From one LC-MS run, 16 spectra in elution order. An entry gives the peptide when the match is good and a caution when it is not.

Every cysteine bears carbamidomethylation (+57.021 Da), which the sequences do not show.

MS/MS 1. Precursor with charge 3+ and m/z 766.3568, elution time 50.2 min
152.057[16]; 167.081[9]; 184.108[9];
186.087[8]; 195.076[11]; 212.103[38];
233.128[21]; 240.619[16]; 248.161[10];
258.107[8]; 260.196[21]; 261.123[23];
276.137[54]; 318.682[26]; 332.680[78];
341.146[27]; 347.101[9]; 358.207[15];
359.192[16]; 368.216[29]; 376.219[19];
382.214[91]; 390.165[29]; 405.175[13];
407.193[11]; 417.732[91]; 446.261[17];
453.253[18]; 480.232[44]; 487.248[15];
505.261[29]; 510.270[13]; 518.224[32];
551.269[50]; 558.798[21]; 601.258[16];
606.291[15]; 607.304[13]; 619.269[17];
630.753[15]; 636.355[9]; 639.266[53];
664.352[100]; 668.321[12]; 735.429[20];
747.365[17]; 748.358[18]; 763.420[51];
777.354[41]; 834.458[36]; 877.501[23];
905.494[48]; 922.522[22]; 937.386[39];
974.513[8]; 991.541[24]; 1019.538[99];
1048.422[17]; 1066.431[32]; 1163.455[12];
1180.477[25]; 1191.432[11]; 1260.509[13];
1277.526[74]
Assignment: not identified
Some peaks fit a peptide that may have been co-isolated: RAHDALVAANPNECGNCGELK, 3+, precursor 766.02. Ions: y2 260.196, y4 446.261, b4 480.232, b5 551.269, y5 606.291, b6 664.352, b7 763.420, y7 777.354, b8 834.458, b9 905.494, y8 937.386, b10 1019.538, y9 1066.431, y10 1180.477, y11 1277.526

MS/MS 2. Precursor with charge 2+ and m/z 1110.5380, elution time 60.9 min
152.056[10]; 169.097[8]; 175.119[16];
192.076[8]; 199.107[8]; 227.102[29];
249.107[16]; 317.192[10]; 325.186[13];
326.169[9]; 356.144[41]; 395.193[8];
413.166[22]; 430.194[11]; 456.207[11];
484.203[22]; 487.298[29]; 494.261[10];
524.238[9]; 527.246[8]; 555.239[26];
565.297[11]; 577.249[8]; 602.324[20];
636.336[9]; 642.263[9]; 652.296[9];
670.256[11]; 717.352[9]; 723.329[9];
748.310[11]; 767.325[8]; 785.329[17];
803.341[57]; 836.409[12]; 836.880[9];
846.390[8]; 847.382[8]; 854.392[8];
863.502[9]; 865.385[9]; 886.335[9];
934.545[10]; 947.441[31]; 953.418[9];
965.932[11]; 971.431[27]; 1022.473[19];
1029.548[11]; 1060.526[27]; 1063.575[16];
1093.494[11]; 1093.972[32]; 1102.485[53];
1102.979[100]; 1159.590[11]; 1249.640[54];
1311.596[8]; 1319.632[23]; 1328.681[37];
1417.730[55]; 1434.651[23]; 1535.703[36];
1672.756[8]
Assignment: not identified

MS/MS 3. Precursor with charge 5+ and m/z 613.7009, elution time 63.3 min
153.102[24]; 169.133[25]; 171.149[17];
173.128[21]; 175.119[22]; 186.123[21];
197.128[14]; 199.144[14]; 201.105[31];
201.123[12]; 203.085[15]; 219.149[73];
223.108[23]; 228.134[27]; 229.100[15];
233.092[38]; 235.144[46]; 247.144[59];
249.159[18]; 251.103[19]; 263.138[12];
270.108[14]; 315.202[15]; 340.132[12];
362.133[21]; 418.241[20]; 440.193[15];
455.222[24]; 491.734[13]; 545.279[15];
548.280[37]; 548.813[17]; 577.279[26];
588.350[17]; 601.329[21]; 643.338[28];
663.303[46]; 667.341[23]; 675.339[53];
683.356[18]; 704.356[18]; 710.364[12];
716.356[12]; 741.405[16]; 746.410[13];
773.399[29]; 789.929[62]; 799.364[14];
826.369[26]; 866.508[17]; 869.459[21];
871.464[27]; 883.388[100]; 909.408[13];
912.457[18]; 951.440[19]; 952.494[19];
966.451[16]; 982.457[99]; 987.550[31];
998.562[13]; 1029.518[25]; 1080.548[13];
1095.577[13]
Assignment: unknown

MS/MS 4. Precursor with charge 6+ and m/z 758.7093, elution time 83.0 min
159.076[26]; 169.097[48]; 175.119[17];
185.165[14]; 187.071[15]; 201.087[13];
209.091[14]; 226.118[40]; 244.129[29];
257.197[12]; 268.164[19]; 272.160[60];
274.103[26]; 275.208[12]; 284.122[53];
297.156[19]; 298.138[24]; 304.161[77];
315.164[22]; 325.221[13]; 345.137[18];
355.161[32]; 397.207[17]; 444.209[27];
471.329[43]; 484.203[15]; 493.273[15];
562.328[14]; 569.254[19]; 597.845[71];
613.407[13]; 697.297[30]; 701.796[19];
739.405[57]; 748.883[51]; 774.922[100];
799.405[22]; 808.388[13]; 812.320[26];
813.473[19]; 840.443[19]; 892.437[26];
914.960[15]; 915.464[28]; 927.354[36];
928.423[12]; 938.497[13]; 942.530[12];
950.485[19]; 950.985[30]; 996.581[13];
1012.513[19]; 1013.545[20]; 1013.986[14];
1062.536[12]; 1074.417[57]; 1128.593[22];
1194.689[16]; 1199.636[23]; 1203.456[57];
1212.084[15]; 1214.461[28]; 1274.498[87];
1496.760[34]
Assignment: no reliable match

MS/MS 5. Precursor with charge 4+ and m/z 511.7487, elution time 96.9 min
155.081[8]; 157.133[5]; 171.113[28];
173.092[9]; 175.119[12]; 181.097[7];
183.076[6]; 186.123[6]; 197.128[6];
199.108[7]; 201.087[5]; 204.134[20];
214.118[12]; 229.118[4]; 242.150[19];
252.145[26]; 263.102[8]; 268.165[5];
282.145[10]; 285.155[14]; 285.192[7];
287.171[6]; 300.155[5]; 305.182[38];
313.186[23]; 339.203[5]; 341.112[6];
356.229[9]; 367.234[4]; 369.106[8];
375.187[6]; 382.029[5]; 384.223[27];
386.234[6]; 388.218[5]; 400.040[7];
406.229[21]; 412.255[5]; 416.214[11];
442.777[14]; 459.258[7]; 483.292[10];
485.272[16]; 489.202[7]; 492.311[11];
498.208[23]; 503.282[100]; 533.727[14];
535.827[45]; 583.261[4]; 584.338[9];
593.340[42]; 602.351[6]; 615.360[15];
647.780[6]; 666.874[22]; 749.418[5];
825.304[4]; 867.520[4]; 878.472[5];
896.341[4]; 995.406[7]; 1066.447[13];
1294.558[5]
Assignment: unidentified

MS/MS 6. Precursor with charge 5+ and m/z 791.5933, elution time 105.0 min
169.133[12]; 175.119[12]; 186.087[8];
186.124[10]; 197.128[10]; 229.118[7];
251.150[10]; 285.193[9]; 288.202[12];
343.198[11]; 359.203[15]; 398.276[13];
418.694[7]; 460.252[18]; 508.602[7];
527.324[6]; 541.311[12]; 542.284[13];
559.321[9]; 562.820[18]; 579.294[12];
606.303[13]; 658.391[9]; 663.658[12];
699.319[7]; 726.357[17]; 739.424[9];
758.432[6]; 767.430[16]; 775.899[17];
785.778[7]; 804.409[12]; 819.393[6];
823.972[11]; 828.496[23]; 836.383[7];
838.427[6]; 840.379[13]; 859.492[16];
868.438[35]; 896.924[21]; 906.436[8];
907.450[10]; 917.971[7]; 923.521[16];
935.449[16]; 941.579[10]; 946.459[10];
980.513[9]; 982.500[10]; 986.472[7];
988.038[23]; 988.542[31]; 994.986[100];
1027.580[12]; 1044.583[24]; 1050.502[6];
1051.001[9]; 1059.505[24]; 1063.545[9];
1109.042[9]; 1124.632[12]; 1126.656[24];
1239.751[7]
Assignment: none found
Some peaks fit a peptide that may have been co-isolated: RPNEAMHVKPYGAVGQVEPVLCNLRDDNSVAQTMR, 5+, precursor 791.19. Ions: y1 175.119, y5 606.303, b6 699.319, b7 836.383, b8 935.449, b9 1063.545

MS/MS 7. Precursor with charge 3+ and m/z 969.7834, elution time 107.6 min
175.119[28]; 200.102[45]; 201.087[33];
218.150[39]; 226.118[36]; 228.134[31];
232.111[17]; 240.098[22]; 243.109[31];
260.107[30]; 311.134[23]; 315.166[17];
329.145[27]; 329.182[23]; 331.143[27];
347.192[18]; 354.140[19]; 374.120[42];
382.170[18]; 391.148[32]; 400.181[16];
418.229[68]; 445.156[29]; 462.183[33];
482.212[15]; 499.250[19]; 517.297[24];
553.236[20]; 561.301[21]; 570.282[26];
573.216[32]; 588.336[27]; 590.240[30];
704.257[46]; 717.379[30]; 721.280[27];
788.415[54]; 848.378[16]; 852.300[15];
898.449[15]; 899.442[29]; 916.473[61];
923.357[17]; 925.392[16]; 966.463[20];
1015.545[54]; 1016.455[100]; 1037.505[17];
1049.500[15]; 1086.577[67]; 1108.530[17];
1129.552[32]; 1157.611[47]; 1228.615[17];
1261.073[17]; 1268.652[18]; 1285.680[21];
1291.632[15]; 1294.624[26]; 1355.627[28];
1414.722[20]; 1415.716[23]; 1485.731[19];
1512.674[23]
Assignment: no reliable match
Some peaks fit a peptide that may have been co-isolated: QMMAQMMAQQNQAEQAAVQAEAVAEAK, 3+, precursor 969.45. Ions: y2 218.150, b2 260.107, y3 347.192, b3 391.148, y4 418.229, b4 462.183, y5 517.297, y6 588.336, b5 590.240, y7 717.379, b6 721.280, y8 788.415, y9 916.473, b8 923.357, y10 1015.545, y11 1086.577, y12 1157.611, y13 1285.680, y14 1414.722

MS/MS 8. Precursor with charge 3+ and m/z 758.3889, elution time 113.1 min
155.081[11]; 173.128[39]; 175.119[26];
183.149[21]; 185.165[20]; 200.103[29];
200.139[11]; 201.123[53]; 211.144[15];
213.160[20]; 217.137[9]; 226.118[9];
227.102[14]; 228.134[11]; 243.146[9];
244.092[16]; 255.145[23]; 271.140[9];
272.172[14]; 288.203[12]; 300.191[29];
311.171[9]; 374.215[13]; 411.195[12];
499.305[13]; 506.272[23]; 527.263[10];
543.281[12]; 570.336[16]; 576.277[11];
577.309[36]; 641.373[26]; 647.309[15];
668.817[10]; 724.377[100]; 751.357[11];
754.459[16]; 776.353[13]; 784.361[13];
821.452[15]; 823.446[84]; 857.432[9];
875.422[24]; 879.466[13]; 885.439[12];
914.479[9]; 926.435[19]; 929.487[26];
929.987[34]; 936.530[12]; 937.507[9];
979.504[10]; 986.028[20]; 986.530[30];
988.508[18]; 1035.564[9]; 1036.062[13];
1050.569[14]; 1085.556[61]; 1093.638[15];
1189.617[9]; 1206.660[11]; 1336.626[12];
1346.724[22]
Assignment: AAGAEFLHEPQANIVFASFPR isolated at M+1
Conf.: 90%
Matched intensity: 37%
Labelled peaks:
155.081[11] "?"; 173.128[39] "?"; 175.119[26] "y1";
183.149[21] "?"; 185.165[20] "?"; 200.103[29] "b3";
200.139[11] "?"; 201.123[53] "?"; 211.144[15] "?";
213.160[20] "?"; 217.137[9] "?"; 226.118[9] "?";
227.102[14] "?"; 228.134[11] "?"; 243.146[9] "a4";
244.092[16] "?"; 255.145[23] "y2-NH3"; 271.140[9] "b4";
272.172[14] "y2"; 288.203[12] "?"; 300.191[29] "?";
311.171[9] "?"; 374.215[13] "?"; 411.195[12] "?";
499.305[13] "?"; 506.272[23] "y4"; 527.263[10] "int. EFLH";
543.281[12] "?"; 570.336[16] "?"; 576.277[11] "b11++";
577.309[36] "y5"; 641.373[26] "?"; 647.309[15] "?";
668.817[10] "b13++"; 724.377[100] "y6"; 751.357[11] "?";
754.459[16] "?"; 776.353[13] "?"; 784.361[13] "?";
821.452[15] "?"; 823.446[84] "y7"; 857.432[9] "?";
875.422[24] "?"; 879.466[13] "?"; 885.439[12] "?";
914.479[9] "?"; 926.435[19] "b9"; 929.487[26] "?";
929.987[34] "?"; 936.530[12] "y8"; 937.507[9] "?";
979.504[10] "?"; 986.028[20] "?"; 986.530[30] "?";
988.508[18] "?"; 1035.564[9] "?"; 1036.062[13] "?";
1050.569[14] "y9"; 1085.556[61] "?"; 1093.638[15] "?";
1189.617[9] "?"; 1206.660[11] "?"; 1336.626[12] "b13";
1346.724[22] "y12"

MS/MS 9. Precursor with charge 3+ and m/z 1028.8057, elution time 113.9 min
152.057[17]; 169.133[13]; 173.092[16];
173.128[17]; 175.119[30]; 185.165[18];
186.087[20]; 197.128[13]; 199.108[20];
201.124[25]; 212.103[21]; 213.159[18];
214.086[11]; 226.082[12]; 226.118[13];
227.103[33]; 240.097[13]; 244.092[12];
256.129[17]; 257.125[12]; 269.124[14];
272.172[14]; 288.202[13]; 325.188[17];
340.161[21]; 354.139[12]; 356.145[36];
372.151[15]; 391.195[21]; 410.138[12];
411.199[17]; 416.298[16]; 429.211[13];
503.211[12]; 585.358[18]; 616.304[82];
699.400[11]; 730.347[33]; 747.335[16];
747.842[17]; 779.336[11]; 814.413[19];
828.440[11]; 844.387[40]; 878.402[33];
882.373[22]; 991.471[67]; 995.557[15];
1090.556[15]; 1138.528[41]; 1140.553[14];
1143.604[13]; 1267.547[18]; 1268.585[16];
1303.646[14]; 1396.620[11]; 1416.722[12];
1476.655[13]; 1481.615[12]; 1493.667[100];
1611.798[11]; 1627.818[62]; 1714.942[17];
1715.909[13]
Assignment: unidentified
Some peaks fit a peptide that may have been co-isolated: VIFM[Oxidation]DAGQIVEQNEPEEFFNNPQSER, 3+, precursor 1028.47. Ions: y1 175.119, b2 213.159, y3 391.195, y5 616.304, y6 730.347, y7 844.387, b8 878.402, b10 1090.556, y9 1138.528, y11 1396.620, y12 1493.667

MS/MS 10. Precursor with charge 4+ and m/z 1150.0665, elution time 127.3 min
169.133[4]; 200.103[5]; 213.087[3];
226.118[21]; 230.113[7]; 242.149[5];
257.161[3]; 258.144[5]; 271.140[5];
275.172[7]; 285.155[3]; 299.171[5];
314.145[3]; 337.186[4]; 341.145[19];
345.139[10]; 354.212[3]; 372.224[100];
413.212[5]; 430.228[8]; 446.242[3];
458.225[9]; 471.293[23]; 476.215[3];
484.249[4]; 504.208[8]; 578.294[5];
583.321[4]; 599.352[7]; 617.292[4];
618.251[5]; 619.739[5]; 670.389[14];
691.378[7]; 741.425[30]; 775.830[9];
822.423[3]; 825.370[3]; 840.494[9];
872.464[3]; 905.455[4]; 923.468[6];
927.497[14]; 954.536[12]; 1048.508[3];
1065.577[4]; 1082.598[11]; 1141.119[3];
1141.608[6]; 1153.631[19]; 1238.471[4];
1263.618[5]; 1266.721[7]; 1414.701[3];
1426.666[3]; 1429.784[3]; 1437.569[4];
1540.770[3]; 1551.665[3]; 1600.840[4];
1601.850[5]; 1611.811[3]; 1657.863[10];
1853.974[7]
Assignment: unknown

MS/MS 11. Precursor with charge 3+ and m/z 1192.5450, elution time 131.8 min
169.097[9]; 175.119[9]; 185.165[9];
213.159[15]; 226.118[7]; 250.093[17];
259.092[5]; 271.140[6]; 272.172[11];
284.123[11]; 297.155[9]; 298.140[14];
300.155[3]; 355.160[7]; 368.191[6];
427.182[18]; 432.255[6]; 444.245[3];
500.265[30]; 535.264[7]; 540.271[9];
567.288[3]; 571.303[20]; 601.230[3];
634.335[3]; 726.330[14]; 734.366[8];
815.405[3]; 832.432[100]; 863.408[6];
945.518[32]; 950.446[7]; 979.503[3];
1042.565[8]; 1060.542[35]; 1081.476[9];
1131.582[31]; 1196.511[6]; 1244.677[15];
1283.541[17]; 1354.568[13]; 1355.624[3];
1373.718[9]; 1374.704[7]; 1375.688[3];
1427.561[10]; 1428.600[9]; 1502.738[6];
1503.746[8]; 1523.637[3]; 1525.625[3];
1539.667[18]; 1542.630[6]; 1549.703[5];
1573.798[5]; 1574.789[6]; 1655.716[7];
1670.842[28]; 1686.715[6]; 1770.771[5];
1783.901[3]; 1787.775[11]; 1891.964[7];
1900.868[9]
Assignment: no reliable match

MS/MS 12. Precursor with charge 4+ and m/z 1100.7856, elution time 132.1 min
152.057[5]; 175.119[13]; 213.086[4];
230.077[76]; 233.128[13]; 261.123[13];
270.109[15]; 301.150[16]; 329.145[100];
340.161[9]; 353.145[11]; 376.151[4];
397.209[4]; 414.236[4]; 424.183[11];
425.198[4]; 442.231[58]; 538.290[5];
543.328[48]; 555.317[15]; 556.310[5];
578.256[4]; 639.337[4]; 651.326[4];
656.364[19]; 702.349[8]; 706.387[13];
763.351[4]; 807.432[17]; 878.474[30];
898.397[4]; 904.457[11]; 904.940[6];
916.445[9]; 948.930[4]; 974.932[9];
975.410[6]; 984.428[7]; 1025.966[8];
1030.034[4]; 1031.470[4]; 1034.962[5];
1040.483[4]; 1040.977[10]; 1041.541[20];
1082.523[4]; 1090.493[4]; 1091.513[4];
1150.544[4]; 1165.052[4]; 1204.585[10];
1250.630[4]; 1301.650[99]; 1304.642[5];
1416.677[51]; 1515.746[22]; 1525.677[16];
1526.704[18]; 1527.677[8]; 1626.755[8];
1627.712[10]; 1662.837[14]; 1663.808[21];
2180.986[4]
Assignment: none found

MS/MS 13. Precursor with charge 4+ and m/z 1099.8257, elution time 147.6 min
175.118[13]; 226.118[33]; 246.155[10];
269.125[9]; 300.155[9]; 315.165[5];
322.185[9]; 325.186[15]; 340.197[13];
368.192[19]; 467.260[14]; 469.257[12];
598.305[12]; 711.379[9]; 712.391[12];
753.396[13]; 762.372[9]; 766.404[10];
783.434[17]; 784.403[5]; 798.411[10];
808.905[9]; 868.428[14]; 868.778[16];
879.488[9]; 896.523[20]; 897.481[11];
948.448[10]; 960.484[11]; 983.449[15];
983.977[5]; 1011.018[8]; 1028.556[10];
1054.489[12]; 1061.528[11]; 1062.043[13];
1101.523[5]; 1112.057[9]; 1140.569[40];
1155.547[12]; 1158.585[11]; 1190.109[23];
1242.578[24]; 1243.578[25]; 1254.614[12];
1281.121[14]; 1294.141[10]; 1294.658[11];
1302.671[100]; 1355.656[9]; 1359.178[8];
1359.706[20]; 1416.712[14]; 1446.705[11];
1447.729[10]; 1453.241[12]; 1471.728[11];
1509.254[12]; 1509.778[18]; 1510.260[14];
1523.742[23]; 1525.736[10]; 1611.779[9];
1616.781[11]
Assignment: none found

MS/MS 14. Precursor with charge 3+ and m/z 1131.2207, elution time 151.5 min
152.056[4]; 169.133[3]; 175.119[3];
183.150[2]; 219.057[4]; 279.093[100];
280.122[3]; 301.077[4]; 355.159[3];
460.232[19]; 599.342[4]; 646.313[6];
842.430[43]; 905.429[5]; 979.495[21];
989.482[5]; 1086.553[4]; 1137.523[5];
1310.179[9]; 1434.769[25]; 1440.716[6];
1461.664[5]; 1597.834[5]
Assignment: unidentified
Some peaks fit a peptide that may have been co-isolated: MTPEQWHQVIDTNLTGVFNTVHPVWPGMR, 3+, precursor 1130.89. Ions: y1 175.119, y4 460.232, y5 646.313, y7 842.430, y8 979.495, y12 1440.716

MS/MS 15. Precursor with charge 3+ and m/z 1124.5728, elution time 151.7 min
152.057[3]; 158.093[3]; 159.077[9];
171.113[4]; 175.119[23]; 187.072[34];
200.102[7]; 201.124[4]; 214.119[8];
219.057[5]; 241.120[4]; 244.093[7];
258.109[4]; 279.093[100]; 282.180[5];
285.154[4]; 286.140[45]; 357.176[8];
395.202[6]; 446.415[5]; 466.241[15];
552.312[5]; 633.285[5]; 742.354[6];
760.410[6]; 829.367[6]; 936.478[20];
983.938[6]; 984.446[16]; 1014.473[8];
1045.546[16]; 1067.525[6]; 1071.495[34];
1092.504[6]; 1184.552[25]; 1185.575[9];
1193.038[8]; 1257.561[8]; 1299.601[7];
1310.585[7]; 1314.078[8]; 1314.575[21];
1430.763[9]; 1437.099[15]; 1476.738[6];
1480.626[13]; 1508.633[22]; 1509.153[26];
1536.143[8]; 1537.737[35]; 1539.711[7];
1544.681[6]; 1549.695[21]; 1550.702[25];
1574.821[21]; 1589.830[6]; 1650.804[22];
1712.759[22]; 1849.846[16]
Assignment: no peptide assigned
Some peaks fit a peptide that may have been co-isolated: DAVAGSNMNEGGSYGIHYSYDLGGGASFEAGYR, 3+, precursor 1124.82. Ions: y1 175.119, b2 187.072, b3 286.140, b4 357.176, y3 395.202, y4 466.241, y6 742.354, y13 1299.601, y15 1549.695, y16 1712.759

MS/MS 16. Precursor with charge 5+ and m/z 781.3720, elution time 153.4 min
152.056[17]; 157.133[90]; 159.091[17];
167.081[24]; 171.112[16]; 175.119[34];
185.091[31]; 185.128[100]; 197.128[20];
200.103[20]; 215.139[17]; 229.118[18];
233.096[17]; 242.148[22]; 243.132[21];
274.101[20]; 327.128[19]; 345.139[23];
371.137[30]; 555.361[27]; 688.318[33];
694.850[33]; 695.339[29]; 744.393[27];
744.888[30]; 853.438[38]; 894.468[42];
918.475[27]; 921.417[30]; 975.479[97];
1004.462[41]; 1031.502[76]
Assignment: no reliable match

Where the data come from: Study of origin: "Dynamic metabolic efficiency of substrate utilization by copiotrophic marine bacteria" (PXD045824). The study covers Alteromonas macleodii and Ruegeria pomeroyi DSS-3. Sample conditions: strain: DSS-3; material: cells; medium: glucose + acetate. Proteolytic enzyme: trypsin. Acquired on Orbitrap Fusion.